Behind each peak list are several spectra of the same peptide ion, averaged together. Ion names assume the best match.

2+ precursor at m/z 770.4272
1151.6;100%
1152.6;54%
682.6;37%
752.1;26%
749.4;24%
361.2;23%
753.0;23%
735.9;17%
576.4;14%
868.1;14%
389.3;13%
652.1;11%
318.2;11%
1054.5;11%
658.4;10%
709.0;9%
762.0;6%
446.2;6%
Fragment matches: 682.6 -> y6 | 1054.5 -> y8 | 1151.6 -> y9 | 576.4 -> y9++ | 389.3 -> b4 | 361.2 -> a4 | 1152.6 -> y9 13C
Call: APGYPWWPALLLR
Est. probability: 90%
Modified residues: none; Monoisotopic mass: 1538.8398 Da; Backbone bonds with an ion: 3 of 12; Taxon: Schizosaccharomyces pombe

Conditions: This sample is of Schizosaccharomyces pombe origin. The spectra were recorded with CID fragmentation. Fragment masses are of low resolution, good to about 0.5 m/z.